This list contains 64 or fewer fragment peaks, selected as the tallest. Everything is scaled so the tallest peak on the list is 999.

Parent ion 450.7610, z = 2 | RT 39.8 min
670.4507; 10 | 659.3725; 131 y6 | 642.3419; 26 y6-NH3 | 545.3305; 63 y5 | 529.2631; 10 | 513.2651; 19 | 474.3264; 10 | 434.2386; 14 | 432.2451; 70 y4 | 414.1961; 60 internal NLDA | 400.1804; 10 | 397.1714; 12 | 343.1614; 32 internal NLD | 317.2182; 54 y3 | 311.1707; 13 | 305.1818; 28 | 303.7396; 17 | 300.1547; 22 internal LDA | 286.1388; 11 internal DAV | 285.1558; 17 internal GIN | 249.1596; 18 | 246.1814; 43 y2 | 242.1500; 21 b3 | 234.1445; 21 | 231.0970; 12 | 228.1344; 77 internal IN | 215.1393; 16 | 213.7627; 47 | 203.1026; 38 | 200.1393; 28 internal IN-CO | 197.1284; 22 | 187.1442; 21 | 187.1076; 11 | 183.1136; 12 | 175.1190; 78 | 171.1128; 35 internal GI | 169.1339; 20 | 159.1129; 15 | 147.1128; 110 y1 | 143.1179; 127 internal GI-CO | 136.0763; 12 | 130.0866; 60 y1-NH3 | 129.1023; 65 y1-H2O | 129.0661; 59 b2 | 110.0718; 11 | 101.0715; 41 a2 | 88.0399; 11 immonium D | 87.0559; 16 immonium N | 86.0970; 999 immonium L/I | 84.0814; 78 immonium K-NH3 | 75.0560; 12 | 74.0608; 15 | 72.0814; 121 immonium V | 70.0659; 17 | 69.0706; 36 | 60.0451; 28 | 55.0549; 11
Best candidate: AGINLDAVK
Probability: 0.99
Next best: none
Formula: C39H69N11O13; Matched intensity: 79%; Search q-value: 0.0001; Source protein: UPF0210 protein R53137_KAKDMLNK_00637 (R53137_KAKDMLNK_00637, A0ABN9YPW0); Taxon: Fructobacillus tropaeoli; Neutral mass: 899.507 Da; Order taken from the database: A1-G2

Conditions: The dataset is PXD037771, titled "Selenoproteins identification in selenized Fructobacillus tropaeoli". Biological source: Fructobacillus tropaeoli. The proteins underwent trypsin digestion. Instrument = Q Exactive HF; fragmentation = HCD.